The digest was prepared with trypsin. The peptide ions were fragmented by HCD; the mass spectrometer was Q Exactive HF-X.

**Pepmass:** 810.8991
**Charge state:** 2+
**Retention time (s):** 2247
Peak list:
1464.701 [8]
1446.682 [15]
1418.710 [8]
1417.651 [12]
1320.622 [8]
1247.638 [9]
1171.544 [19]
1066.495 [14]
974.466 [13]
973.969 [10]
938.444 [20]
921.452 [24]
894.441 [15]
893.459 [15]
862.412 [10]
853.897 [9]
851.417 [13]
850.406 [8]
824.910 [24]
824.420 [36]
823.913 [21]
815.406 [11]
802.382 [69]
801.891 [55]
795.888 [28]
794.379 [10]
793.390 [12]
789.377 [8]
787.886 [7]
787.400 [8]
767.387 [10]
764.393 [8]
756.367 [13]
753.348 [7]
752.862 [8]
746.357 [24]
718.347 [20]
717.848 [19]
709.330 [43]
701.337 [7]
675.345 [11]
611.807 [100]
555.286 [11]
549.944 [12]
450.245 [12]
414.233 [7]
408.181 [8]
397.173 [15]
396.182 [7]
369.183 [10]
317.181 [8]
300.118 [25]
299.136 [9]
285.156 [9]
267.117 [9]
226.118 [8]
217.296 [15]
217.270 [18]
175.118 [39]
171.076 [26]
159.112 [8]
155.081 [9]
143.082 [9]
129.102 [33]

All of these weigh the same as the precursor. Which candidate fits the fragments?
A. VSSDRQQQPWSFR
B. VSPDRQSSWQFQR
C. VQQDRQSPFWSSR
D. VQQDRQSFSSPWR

Option B. Matched ions (b and y): 3 for A, 11 for B, 2 for C and 2 for D.

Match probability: 99%
Annotation: y1 = 175.118 | y3 = 450.245 | y5 = 764.393 | y6 = 851.417 | y7 = 938.444 | y8 = 1066.495 | y9^2 = 611.807 | y11^2 = 717.848 | b5 = 555.286 | b10 = 1171.544 | b12 = 1446.682 | y10-NH3 = 1320.622 | y11-NH3 = 1417.651 | y11-NH3^2 = 709.330 | y12-NH3^2 = 752.862 | b7-NH3 = 753.348 | a2 = 159.112 | precursor-H2O^2 = 801.891 | precursor-NH3^2 = 802.382 | internal SPD = 300.118 | y11^2 13C = 718.347